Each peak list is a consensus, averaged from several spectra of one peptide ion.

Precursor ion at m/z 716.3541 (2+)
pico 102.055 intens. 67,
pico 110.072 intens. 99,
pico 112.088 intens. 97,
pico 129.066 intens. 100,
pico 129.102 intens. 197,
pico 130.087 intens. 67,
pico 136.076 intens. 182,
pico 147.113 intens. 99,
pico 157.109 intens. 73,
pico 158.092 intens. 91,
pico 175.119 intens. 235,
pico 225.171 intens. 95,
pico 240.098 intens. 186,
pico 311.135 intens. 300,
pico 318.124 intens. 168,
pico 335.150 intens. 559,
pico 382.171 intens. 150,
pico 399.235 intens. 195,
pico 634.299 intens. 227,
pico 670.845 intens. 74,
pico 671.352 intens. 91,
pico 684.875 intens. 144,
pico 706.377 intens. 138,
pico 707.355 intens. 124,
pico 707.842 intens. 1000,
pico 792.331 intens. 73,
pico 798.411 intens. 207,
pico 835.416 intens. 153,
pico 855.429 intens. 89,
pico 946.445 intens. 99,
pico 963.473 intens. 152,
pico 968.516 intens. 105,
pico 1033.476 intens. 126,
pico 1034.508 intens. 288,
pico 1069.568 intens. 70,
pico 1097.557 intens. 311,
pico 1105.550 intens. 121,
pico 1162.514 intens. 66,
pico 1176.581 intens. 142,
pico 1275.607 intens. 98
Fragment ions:
E immonium	102.06
R-NH3 immonium	112.09
y1-H2O	157.11
y1-NH3	158.09
y1	175.12
y2-NH3	318.12
y2	335.15
y6++	382.17
b3	399.24
y5	634.30
prec-H2O++	707.36
prec-NH3++	707.84
b7	798.41
b8	855.43
b9	968.52
y9	1033.48
a10	1069.57
b10	1097.56
y10	1162.51
y11	1275.61
Likeliest peptide: RIEQAAEGLEC[Carbamidomethyl]R 0.99
Share of listed intensity explained: 59% | Bonds covered: 9 of 11 | Protein match: Alanine racemase, catabolic (dadX, P29012) | Residues: 175-186 | Protein's organism: Escherichia coli | Order not shown by the fragments: Q4-A6

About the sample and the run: Species sampled: Escherichia coli. Note that fragmentation was by HCD.